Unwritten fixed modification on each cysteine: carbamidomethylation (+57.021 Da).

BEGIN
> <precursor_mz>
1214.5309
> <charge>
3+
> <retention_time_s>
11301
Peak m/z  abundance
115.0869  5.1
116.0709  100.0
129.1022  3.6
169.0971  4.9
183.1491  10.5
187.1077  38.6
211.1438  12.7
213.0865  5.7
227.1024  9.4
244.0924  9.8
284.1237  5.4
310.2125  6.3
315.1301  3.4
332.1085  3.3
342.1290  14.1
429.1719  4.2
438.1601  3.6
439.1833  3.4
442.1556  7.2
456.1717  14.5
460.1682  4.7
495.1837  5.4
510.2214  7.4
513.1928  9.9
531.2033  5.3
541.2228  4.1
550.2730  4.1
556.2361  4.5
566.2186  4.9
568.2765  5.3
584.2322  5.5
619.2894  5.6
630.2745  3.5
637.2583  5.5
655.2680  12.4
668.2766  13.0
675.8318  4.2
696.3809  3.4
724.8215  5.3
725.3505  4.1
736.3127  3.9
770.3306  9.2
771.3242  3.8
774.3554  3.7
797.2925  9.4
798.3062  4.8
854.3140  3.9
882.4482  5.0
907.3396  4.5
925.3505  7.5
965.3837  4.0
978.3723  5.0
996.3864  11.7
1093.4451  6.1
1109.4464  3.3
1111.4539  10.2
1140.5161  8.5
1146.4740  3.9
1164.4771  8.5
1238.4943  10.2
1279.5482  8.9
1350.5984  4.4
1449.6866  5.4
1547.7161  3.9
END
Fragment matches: 116.0709: y1, 187.1077: y2, 770.3306: y9, 1111.4539: y12, 1279.5482: y14, 1350.5984: y15, 1109.4464: b11, 1238.4943: b12, 668.2766: b13²⁺, 724.8215: b14²⁺, 1547.7161: b15, 774.3554: b15²⁺, 169.0971: y2-H2O, 655.2680: y8-H2O, 996.3864: y11-H2O, 1093.4451: y12-H2O, 1164.4771: y13-H2O, 568.2765: b7-H3PO4, 1140.5161: b12-H3PO4, 619.2894: b13-H3PO4²⁺, 675.8318: b14-H3PO4²⁺, 183.1491: internal PL-CO, 211.1438: internal PL, 213.0865: internal PD, 227.1024: internal EP, 244.0924: internal DGA, 284.1237: internal DAP, 310.2125: internal PLV, 315.1301: internal DGAA, 332.1085: internal SED, 342.1290: internal PDE, 439.1833: internal PDEP, 456.1717: internal PEGGD, 510.2214: internal PAPDE, 513.1928: internal PEGGDG
Rank 1: SGSGPS(ph)LKGEEEPLVASEDGAVDAPAPDEPEGGDGAAP - 0.40 or SGS(ph)GPSLKGEEEPLVASEDGAVDAPAPDEPEGGDGAAP - 0.30 or S(ph)GSGPSLKGEEEPLVASEDGAVDAPAPDEPEGGDGAAP - 0.20
Organism: Homo sapiens

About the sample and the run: Species of origin: Homo sapiens. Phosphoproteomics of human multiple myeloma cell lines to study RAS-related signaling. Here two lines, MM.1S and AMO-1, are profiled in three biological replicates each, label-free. Conditions of this sample: health: multiple myeloma; strain: AMO-1; extract: phosphopeptide enrichment (Fe3+-IMAC). The digesting enzyme was trypsin. The mass spectrometer used was Q Exactive Plus, with HCD as the fragmentation method.